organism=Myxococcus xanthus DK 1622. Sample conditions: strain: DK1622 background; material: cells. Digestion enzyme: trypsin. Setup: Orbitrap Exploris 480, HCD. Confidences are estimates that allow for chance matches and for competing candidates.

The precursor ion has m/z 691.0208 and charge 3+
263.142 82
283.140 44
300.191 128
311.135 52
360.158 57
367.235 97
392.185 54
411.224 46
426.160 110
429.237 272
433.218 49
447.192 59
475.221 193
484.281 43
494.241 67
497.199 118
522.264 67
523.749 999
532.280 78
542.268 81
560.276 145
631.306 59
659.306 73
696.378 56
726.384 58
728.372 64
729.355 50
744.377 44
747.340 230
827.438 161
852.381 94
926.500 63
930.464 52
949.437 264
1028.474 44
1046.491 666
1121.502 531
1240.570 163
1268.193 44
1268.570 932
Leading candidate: TVVEMPAVVVPPGASDFEAR (0.99)
Modifications: none
Calculated monoisotopic mass: 2070.0456 Da
Precursor mass error: -2.4 ppm
Explained intensity: 54%
Bond coverage: 10 of 19
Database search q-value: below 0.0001
From protein: Tetratricopeptide repeat protein (MXAN_1423, Q1DCE3)
Species: Myxococcus xanthus
Peak annotations:
300.191: b3
360.158: internal VEM
367.235: internal PAVV
411.224: b4-H2O
429.237: b4
475.221: y9^2+
522.264: y4
523.749: y10^2+
532.280: a5
542.268: b5-H2O
560.276: b5
728.372: b7
827.438: b8
852.381: y8
926.500: b9
949.437: y9
1028.474: y10-H2O
1046.491: y10